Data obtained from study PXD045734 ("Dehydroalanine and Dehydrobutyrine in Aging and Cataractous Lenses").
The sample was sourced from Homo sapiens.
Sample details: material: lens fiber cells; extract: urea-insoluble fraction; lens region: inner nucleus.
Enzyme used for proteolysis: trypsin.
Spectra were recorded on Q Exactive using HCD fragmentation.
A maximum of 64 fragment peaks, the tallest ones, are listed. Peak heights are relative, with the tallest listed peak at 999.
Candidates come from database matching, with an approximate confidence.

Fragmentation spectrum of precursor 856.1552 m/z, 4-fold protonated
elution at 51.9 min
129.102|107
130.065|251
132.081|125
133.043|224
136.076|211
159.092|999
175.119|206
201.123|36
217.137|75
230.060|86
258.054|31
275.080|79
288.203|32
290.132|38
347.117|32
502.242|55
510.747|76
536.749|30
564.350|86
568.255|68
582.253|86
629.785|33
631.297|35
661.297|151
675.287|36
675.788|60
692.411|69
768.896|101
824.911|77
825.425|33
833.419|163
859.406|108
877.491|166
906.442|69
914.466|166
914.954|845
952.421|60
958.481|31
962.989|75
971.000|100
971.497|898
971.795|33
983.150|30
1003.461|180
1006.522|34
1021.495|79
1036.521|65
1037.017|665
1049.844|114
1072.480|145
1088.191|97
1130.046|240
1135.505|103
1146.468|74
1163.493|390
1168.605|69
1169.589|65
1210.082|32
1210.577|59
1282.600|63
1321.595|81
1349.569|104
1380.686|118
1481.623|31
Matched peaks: y1 = 175.12 | y2 = 288.20 | y4 = 564.35 | y5 = 692.41 | y7 = 877.49 | y8 = 1006.52 | y9 = 1169.59 | y11 = 1380.69 | y12^2 = 768.90 | y13^2 = 833.42 | y14^2 = 914.95 | y15^2 = 971.50 | y16^2 = 1037.02 | y17^2 = 1130.05 | y18^2 = 1210.08 | y23^3 = 983.15 | y25^3 = 1049.84 | b2 = 275.08 | b5 = 631.30 | b7 = 859.41 | b9 = 1003.46 | b9^2 = 502.24 | b10 = 1163.49 | b10^2 = 582.25 | b11 = 1349.57 | b11^2 = 675.29 | y13-17^2 = 824.91 | y14-17^2 = 906.44 | y15-17^2 = 962.99 | b2-17 = 258.05 | b10-17 = 1146.47 | a1 = 133.04 | a10 = 1135.51 | SI internal = 201.12 | C[Carbamidomethyl]W internal = 347.12 | imm Y = 136.08 | imm W = 159.09 | y18^2+i = 1210.58
Shortlist: {"C[Carbamidomethyl]NSIRVESGC[Carbamidomethyl]WMLYERPNYQ[Deamidated]GQQYLLR": "70%", "C[Carbamidomethyl]NSIRVESGC[Carbamidomethyl]WMLYERPN[Deamidated]YQGQQYLLR": "25%"}
The doubt is over which residue is modified.
Protein: Gamma-crystallin C (CRYGC, P07315); Protein's organism: Homo sapiens; Measured neutral mass: 3420.592 Da